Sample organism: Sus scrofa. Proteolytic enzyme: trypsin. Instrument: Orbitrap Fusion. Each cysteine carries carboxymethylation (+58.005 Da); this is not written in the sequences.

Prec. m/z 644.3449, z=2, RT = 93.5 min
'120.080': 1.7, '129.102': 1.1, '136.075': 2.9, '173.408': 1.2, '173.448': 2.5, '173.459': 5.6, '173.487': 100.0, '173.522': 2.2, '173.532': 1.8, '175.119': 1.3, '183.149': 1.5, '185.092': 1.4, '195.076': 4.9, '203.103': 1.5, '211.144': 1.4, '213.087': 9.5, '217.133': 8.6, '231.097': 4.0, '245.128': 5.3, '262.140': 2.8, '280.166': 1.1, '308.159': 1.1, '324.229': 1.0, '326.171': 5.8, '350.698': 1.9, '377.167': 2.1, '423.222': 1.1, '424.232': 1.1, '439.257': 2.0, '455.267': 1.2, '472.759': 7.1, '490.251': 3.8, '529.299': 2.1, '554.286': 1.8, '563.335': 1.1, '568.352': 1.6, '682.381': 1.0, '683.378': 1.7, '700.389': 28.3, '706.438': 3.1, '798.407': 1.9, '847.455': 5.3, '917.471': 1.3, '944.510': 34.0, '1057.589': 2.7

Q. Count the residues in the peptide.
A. A total of 11 residues.

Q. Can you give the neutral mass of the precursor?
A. The neutral mass is 1286.675 Da, from (m/z − 1.00728) × 2.

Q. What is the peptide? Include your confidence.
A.
  ETLPFPIIDDK	99%

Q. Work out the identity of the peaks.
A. 120.080 (immonium F); 129.102 (y_1-18); 183.149 (int. LP-28); 203.103 (a_2); 211.144 (int. LP); 213.087 (b_2-18); 217.133 (int. PF-28); 231.097 (b_2); 245.128 (int. PF); 262.140 (y_2); 324.229 (int. PII); 326.171 (b_3-18); 350.698 (y_6^2); 377.167 (y_3); 423.222 (b_4-18); 424.232 (y_7^2); 439.257 (int. PIID); 455.267 (int. LPFP); 472.759 (y_8^2); 490.251 (y_4); 529.299 (y_9^2); 568.352 (int. PFPII); 682.381 (y_6-18); 683.378 (int. PFPIID); 700.389 (y_6); 847.455 (y_7); 944.510 (y_8); 1057.589 (y_9)

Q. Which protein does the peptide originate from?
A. Peroxiredoxin-6 (PRDX6, Q9TSX9), residues 96 to 106 (not unique: other genes encoding it, 3).